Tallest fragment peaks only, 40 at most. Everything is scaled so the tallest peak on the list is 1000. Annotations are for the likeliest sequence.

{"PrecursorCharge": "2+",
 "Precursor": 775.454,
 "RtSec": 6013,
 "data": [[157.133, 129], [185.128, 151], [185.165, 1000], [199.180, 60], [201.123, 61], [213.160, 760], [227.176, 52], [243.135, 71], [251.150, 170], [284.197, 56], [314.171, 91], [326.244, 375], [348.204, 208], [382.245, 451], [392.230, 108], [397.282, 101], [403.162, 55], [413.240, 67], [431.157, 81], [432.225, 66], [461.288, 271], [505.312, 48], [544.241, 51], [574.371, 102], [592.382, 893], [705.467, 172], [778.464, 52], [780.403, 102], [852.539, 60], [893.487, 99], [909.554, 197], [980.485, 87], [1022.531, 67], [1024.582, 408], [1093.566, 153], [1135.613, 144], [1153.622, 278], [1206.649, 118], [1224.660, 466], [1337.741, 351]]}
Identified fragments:
| m/z | ion |
|---|---|
| 382.245 | y(3) +HLL |
| 592.382 | y(5) +PI |
| 705.467 | y(6) +L |
| 852.539 | y(7) +F |
| 909.554 | y(8) +G |
| 1024.582 | y(9) +N(deam) |
| 1153.622 | y(10) +E |
| 1224.660 | y(11) +A |
| 1337.741 | y(12) +L |
| 213.160 | b(2) +VI |
| 326.244 | b(3) +L |
| 397.282 | b(4) +A |
| 227.176 | y(2)-H2O |
| 1135.613 | y(10)-H2O |
| 1206.649 | y(11)-H2O |
| 185.165 | a(2) |
| 157.133 | int(LA-CO) |
| 185.128 | int(LA) |
| 251.150 | int(IH) |
| 314.171 | int(LAE) |
| 348.204 | int(PIH) |
| 461.288 | int(LPIH) |
Candidates, best first:
1. VILAEN(deam)GFLPIHLL (99%)
PTMs: deamidation on N6 | Chemical formula: C75H120N16O19 | Bond coverage: 9 of 13 | Source protein: Sodium/potassium-transporting ATPase subunit alpha-1 (ATP1A1, P05023) | Precursor neutral mass: 1548.893 Da | Residues the ladder does not order: V1-I2, P10-I11, H12-L14

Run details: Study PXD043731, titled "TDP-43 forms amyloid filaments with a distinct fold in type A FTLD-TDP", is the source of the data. Sample from Homo sapiens. Enzymatic digestion was performed using chymotrypsin. Data were collected with HCD fragmentation on Orbitrap Eclipse.